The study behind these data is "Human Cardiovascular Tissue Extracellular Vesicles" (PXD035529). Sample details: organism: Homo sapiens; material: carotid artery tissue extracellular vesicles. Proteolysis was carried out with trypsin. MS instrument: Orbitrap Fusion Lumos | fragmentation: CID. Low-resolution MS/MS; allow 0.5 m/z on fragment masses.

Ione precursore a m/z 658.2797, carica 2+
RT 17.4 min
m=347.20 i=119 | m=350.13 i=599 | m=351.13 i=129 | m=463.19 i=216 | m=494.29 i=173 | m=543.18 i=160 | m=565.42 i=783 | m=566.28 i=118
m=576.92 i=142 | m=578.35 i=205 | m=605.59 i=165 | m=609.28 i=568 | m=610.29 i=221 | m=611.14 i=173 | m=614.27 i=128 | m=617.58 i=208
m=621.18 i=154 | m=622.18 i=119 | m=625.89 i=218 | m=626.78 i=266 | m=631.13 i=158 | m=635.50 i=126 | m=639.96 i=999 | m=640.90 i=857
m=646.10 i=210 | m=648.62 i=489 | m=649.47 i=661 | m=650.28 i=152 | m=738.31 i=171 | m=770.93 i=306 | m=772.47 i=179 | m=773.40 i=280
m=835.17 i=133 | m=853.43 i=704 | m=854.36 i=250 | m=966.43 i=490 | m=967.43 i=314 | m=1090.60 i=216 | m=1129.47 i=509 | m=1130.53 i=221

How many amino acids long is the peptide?
11 amino acid residues.

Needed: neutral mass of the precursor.
1314.545 Da [(m/z − 1.00728) × 2].

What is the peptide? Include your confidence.
#1 SVM(+31.99)IDEDM(+15.99)TAR (0.90)

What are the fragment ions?
ion	m/z
y3+	347.20
b3+	350.13
b3+ isotope	351.13
b4+	463.19
y4+	494.29
y9++	565.42
b5+	578.35
y5+	609.28
y5+ isotope	610.29
precursor-H2O++	649.47
y6+	738.31
y7+	853.43
y7+ isotope	854.36
y8+	966.43
y8+ isotope	967.43
y9+	1129.47
y9+ isotope	1130.53

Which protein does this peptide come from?
Scaffold protein ILK (ILK, Q13418, Homo sapiens), residues 324 to 334.

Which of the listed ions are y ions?
y3, y4, y5, y6, y7, y8 and y9.

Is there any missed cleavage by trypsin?
None were missed.